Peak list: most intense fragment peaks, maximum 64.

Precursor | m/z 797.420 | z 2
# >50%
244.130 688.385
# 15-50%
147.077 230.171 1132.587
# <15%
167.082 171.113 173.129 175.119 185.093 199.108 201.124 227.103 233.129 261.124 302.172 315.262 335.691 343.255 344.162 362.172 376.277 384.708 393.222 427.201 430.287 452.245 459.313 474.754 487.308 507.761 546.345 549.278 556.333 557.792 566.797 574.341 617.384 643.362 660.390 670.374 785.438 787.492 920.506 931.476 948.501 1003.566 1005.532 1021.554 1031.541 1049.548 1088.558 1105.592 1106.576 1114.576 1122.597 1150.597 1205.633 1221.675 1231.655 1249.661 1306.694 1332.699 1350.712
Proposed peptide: (tmt)-LSGSNPYTTVTPQ
Reliability: confident
Modified residues: a TMT 6/10/11-plex tag on the N-terminus
Chemical formula: C67[13C]4H113N16[15N]O24
Matched intensity: 84%
Cleavages seen: 12 of 12
Peptide ends: one end was not made by the enzyme
Order not shown by the fragments: none
Fragment ions:
ion	m/z
y_1	147.077
TP-CO internal	171.113
TV-CO internal	173.129
TP internal	199.108
TV internal	201.124
y_2-NH3	227.103
whole tag	230.171
PY-CO internal	233.129
y_2	244.130
PY internal	261.124
TTV internal	302.172
a_1	315.262
b_1	343.255
PYT-H2O internal	344.162
PYT internal	362.172
b_2	430.287
a_3	459.313
b_3	487.308
a_4	546.345
b_4-H2O	556.333
b_4	574.341
a_5	660.390
b_5-H2O	670.374
b_5	688.385
b_6	785.438
a_7	920.506
b_7-NH3	931.476
b_7	948.501
a_8	1021.554
b_8-H2O	1031.541
b_8	1049.548
a_9	1122.597
b_9-H2O	1132.587
b_9	1150.597
a_10	1221.675
b_10-H2O	1231.655
b_10	1249.661
b_11-H2O	1332.699
b_11	1350.712

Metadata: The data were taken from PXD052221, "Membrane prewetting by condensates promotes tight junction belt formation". Source species: Canis lupus familiaris. The sample: strain: MDCK-II. The digesting enzyme was trypsin. Mass spectrometer: Orbitrap Fusion Lumos.